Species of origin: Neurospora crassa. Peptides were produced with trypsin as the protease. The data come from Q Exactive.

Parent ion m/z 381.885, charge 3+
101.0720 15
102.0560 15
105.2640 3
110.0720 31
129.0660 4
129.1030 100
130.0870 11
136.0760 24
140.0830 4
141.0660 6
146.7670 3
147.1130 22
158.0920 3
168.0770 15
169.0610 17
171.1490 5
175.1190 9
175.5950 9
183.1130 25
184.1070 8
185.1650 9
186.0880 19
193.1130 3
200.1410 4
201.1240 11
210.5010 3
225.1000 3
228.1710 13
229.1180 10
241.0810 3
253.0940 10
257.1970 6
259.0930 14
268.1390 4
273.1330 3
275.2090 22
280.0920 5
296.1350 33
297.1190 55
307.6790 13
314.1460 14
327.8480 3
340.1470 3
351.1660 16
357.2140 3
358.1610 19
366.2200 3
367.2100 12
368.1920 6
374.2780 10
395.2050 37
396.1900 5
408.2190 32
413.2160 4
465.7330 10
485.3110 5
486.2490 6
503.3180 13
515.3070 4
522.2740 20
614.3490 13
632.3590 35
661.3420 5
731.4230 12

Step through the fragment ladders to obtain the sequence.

The precursor has m/z 381.885 and charge 3+, which gives a neutral mass of 1142.633 Da.

y series, read from the C-terminus, starting from water plus a proton (19.018):
y1 147.1130: +128.0952 = K
y2 275.2090: +128.0960 = K
y3 374.2780: +99.0690 = V
y4 503.3180: +129.0400 = E
y5 632.3590: +129.0410 = E
y6 731.4230: +99.0640 = V
Subtract the last y ion from the whole peptide (MH+): 412.22 = a gap of unknown composition

b-ion ladder, read starting at the N-terminus, from a single proton (1.007):
b2 186.0880: +185.0807 = perhaps A + N, or G + Q (order unknown)
b3 314.1460: +128.0580 = Q
b4 413.2160: +99.0700 = V

So far the sequence reads <gap 185.0807>QVVEEVKK, with masses in place of the unread parts.

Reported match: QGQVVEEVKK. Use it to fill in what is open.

185.0807: QG, 185.080 by calculation
Its calculated mass is 1142.630 Da, and the precursor gives 1142.633.

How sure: secure, 99%
Identified fragments: 147.1130 is y1+, 275.2090 is y2+, 374.2780 is y3+, 503.3180 is y4+, 632.3590 is y5+, 731.4230 is y6+, 366.2200 is y6++, 186.0880 is b2+, 314.1460 is b3+, 413.2160 is b4+, 129.1030 is y1-H2O+, 130.0870 is y1-NH3+, 257.1970 is y2-H2O+, 485.3110 is y4-H2O+, 614.3490 is y5-H2O+, 307.6790 is y5-H2O++, 357.2140 is y6-H2O++, 168.0770 is b2-H2O+, 169.0610 is b2-NH3+, 296.1350 is b3-H2O+, 297.1190 is b3-NH3+, 395.2050 is b4-H2O+, 396.1900 is b4-NH3+, 101.0720 is a1+, 158.0920 is a2+, 201.1240 is internal VE-CO, 228.1710 is internal VK, 229.1180 is internal VE, 241.0810 is internal EE-H2O, 259.0930 is internal EE, 358.1610 is internal VEE, 102.0560 is imm. E